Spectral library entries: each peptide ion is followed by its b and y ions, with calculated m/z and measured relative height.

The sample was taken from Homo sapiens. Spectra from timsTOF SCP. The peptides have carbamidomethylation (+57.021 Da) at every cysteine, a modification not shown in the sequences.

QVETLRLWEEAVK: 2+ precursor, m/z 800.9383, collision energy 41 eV
(317.218, 579) (y3)
(446.261, 1000) (y4)
(458.225, 951) (b4)
(575.304, 647) (y5)
(840.494, 373) (b7)
(874.467, 422) (y7)
(1026.573, 353) (b8)
(1284.658, 549) (b10)

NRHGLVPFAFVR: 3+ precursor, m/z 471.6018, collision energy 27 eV
(233.119, 161) (b4^2+)
(289.662, 452) (b5^2+)
(368.711, 715) (y6^2+)
(408.210, 155) (b3)
(421.256, 229) (y3)
(465.232, 1000) (b4)
(492.293, 182) (y4)
(571.827, 437) (y10^2+)
(578.316, 671) (b5)
(639.361, 581) (y5)
(677.384, 548) (b6)
(736.414, 865) (y6)
(835.482, 214) (y7)

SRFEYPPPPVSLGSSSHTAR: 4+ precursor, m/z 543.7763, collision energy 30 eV
(390.687, 658) (b6^2+)
(501.752, 803) (y10^2+)
(520.251, 1000) (b4)
(536.267, 934) (b9^2+)
(599.812, 645) (y12^2+)
(648.339, 290) (y13^2+)
(658.327, 316) (y6)
(683.315, 704) (b5)
(745.359, 184) (y7)
(802.380, 559) (y8)
(915.464, 270) (y9)
(1002.496, 612) (y10)

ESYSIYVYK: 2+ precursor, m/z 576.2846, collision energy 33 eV
(217.082, 37) (b2)
(310.176, 396) (y2)
(380.145, 42) (b3)
(409.245, 381) (y3)
(467.177, 39) (b4)
(572.308, 1000) (y4)
(580.261, 73) (b5)
(685.392, 191) (y5)
(743.325, 15) (b6)
(772.424, 586) (y6)
(935.487, 306) (y7)
(1022.519, 86) (y8)

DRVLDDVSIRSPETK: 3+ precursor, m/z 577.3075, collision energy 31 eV
(248.160, 640) (y2)
(450.725, 783) (b8^2+)
(459.256, 594) (y8^2+)
(474.256, 686) (y4)
(484.288, 394) (b4)
(508.790, 714) (y9^2+)
(566.304, 531) (y10^2+)
(585.317, 794) (b10^2+)
(599.315, 51) (b5)
(628.833, 177) (b11^2+)
(714.342, 1000) (b6)
(741.881, 1000) (b13^2+)
(792.405, 389) (b14^2+)
(813.410, 446) (b7)
(830.473, 257) (y7)
(900.442, 417) (b8)
(917.505, 354) (y8)

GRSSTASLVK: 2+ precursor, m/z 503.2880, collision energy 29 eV
(214.130, 644) (b2)
(359.265, 856) (y3)
(489.242, 485) (b5)
(517.334, 1000) (y5)
(560.279, 606) (b6)
(647.311, 826) (b7)
(760.395, 742) (b8)
(792.446, 455) (y8)
(859.463, 508) (b9)

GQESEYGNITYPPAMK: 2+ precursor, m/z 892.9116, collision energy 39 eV
(531.205, 547) (b5)
(543.296, 842) (y5)
(706.359, 958) (y6)
(807.407, 589) (y7)
(920.491, 1000) (y8)

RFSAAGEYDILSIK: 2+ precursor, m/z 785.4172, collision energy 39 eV
(260.197, 527) (y2)
(347.229, 1000) (y3)
(460.313, 669) (y4)
(462.246, 956) (b4)
(533.283, 706) (b5)
(573.397, 688) (y5)
(688.424, 438) (y6)
(719.347, 571) (b7)
(997.437, 196) (b9)
(1110.521, 464) (b10)
(1223.605, 161) (b11)

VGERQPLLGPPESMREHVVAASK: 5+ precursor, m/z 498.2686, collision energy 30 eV
(234.145, 354) (y2)
(238.147, 659) (y5^2+)
(285.653, 921) (b5^2+)
(305.182, 402) (y3)
(334.180, 542) (b6^2+)
(376.219, 701) (y4)
(442.241, 671) (b4)
(475.287, 555) (y5)
(475.775, 768) (b9^2+)
(570.299, 1000) (b5)
(607.819, 622) (y11^2+)
(637.349, 384) (b12^2+)
(667.352, 512) (b6)
(672.340, 268) (y12^2+)
(711.415, 152) (y7)
(720.867, 933) (y13^2+)
(769.393, 768) (y14^2+)
(780.436, 299) (b7)
(797.904, 494) (y15^2+)
(824.435, 323) (b15^2+)
(854.446, 756) (y16^2+)

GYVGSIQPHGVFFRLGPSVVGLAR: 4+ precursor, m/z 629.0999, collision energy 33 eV
(221.092, 864) (b2)
(377.182, 515) (b4)
(399.745, 97) (y8^2+)
(562.849, 990) (y11^2+)
(787.962, 1000) (y15^2+)
(798.483, 980) (y8)
(829.944, 87) (b15^2+)
(855.505, 350) (y9)
(905.018, 893) (y17^2+)
(969.047, 942) (y18^2+)

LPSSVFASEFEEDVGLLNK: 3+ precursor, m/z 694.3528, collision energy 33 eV
(261.156, 1000) (y2)
(385.208, 451) (b4)
(487.324, 931) (y4)
(508.767, 657) (y9^2+)
(544.345, 853) (y5)
(702.382, 814) (b7)
(758.441, 892) (y7)
(918.457, 627) (b9)
(1065.525, 598) (b10)